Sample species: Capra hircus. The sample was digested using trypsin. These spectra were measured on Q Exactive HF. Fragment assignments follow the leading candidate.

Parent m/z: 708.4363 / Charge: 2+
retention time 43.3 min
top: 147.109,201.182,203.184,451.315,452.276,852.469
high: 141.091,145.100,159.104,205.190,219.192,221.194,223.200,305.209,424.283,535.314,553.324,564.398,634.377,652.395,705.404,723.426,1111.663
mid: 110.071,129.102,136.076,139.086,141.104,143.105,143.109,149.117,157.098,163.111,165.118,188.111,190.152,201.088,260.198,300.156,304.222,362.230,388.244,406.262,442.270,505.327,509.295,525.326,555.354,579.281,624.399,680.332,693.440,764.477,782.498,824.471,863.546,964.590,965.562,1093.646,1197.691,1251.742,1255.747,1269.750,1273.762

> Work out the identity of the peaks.
451.315  y1
564.398  y2
693.440  y3
764.477  y4
863.546  y5
964.590  y6
452.276  b1
553.324  b2
652.395  b3
723.426  b4
852.469  b5
965.562  b6
535.314  b2-H2O
634.377  b3-H2O
424.283  a1
525.326  a2
624.399  a3
824.471  a5
305.209  intact tag

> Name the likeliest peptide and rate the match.
1) [iTRAQ8plex]-FTVAELK[iTRAQ8plex], probability 99%

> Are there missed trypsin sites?
None present.

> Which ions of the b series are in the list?
b1, b2, b3, b4, b5 and b6.

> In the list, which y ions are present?
y1, y2, y3, y4, y5 and y6.